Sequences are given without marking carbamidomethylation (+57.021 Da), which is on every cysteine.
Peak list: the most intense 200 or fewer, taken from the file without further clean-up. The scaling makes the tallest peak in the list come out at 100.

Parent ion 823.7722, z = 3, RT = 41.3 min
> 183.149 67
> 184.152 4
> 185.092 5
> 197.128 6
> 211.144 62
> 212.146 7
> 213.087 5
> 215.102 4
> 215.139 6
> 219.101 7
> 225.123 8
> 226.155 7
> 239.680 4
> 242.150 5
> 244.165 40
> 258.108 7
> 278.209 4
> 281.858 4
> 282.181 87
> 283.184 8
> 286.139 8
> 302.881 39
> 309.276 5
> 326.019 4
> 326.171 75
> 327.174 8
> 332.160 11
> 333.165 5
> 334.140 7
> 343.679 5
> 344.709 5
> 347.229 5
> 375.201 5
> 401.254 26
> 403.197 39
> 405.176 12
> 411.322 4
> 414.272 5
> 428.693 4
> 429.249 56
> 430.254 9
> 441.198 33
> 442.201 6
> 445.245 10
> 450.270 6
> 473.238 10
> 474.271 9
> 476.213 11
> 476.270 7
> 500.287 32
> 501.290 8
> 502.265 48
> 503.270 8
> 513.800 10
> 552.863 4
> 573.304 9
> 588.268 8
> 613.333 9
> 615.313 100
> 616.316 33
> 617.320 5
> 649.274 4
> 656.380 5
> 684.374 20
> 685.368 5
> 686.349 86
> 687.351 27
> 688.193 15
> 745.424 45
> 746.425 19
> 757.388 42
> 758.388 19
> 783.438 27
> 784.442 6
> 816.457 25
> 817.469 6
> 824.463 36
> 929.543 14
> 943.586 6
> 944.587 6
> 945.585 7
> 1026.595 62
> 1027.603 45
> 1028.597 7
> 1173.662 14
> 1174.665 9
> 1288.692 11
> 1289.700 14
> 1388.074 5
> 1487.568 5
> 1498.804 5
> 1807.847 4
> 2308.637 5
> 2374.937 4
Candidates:
  (+26)-IAAFADAAVDPIDFPLAPAYAVPK, 90%
PTMs: an acetaldehyde adduct on the N-terminus; Theoretical neutral mass: 2468.2991 Da; Error: -1.8 ppm; Explained intensity: 79%; Cleavages seen: 15 of 23; Protein: Acetyl-CoA acetyltransferase, mitochondrial (Acat1, Q8QZT1); Precursor neutral mass: 2468.295 Da; Order not shown by the fragments: I1-A2, V9-I12, P18-Y20, A21-V22, P23-K24
Annotated peaks: {"183.15": "a(2)+", "184.15": "a(2)+ iso1", "185.09": "internal-DP-CO", "197.13": "internal-VP", "211.14": "b(2)+", "212.15": "b(2)+ iso1", "213.09": "internal-DP", "215.10": "internal-VD", "226.16": "y(2)-H2O+", "242.15": "internal-AAV", "244.17": "y(2)+", "258.11": "internal-ADA", "282.18": "b(3)+", "283.18": "b(3)+ iso1", "286.14": "internal-AVD", "326.17": "internal-DPI", "327.17": "internal-DPI iso1", "332.16": "internal-PAY", "333.17": "internal-PAY iso1", "334.14": "internal-FAD", "401.25": "a(4)+", "403.20": "internal-APAY", "405.18": "internal-AFAD", "414.27": "y(4)+", "429.25": "b(4)+", "430.25": "b(4)+ iso1", "441.20": "internal-DPID", "442.20": "internal-DPID iso1", "450.27": "internal-PLAPA", "473.24": "internal-PIDF", "500.29": "b(5)+", "501.29": "b(5)+ iso1", "502.27": "internal-PAYAV", "503.27": "internal-PAYAV iso1", "513.80": "y(10)++", "613.33": "internal-PLAPAY", "615.31": "b(6)+", "616.32": "b(6)+ iso1", "617.32": "b(6)+ iso2", "686.35": "b(7)+", "687.35": "b(7)+ iso1", "745.42": "y(7)+", "746.43": "y(7)+ iso1", "757.39": "b(8)+", "758.39": "b(8)+ iso1", "816.46": "y(8)+", "929.54": "y(9)+", "1026.60": "y(10)+", "1027.60": "y(10)+ iso1", "1173.66": "y(11)+", "1174.67": "y(11)+ iso1", "1288.69": "y(12)+", "1289.70": "y(12)+ iso1"}

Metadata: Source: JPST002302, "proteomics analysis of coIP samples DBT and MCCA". The sample analysed here came from Mus musculus. Conditions of this sample: treatment: IgG control pull-down. Digestion was done with trypsin. The fragmentation method was HCD, and the measurements were made on Q Exactive.